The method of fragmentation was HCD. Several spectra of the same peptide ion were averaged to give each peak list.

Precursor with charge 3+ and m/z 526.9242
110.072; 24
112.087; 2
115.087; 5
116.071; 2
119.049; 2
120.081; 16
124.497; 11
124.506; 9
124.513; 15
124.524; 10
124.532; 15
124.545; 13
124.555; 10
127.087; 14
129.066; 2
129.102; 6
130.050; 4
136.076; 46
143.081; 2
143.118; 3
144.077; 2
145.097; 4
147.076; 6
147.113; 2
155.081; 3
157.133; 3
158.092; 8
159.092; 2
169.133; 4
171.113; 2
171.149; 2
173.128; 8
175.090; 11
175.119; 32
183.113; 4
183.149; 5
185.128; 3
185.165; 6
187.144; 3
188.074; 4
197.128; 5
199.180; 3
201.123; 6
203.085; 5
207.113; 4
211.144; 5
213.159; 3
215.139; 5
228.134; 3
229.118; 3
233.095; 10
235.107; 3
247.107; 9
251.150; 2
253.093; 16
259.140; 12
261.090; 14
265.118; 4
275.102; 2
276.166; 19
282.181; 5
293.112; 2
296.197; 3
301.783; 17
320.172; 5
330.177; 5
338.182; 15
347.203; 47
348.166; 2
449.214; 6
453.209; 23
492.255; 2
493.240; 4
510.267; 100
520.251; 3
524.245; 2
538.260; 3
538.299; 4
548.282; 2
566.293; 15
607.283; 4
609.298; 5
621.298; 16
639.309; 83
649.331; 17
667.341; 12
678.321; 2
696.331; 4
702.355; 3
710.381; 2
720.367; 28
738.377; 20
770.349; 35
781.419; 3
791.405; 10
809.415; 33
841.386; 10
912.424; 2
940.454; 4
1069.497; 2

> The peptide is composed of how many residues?
14 residues long.

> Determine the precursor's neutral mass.
M = (m/z − 1.00728) × 3 = 1577.751 Da.

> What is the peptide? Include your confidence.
{"SIHDLTAAMEYATR": 0.99}

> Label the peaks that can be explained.
m/z 175.119: y1
m/z 276.166: y2
m/z 347.203: y3
m/z 510.267: y4
m/z 639.309: y5
m/z 770.349: y6
m/z 841.386: y7
m/z 912.424: y8
m/z 621.298: y11^2+
m/z 201.123: b2
m/z 338.182: b3
m/z 453.209: b4
m/z 566.293: b5
m/z 667.341: b6
m/z 738.377: b7
m/z 809.415: b8
m/z 940.454: b9
m/z 1069.497: b10
m/z 158.092: y1-NH3
m/z 259.140: y2-NH3
m/z 330.177: y3-NH3
m/z 492.255: y4-H2O
m/z 493.240: y4-NH3
m/z 183.113: b2-H2O
m/z 320.172: b3-H2O
m/z 548.282: b5-H2O
m/z 649.331: b6-H2O
m/z 720.367: b7-H2O
m/z 791.405: b8-H2O
m/z 173.128: a2
m/z 538.299: a5
m/z 710.381: a7
m/z 781.419: a8
m/z 115.087: AA-CO internal
m/z 143.081: AA internal
m/z 175.090: AM-CO internal
m/z 187.144: LT-CO internal
m/z 197.128: LT-H2O internal
m/z 203.085: AM internal
m/z 207.113: YA-CO internal
m/z 215.139: LT internal
m/z 229.118: DL internal
m/z 233.095: ME-CO internal
m/z 235.107: YA internal
m/z 251.150: IH internal
m/z 253.093: HD internal
m/z 261.090: ME internal
m/z 265.118: EY-CO internal
m/z 275.102: EY-H2O internal
m/z 293.112: EY internal
m/z 110.072: immonium H
m/z 112.087: immonium R-NH3
m/z 136.076: immonium Y

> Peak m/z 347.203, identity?
Assignment for m/z 347.203: y3, i.e. the last 3 residues (ATR), charge 1+.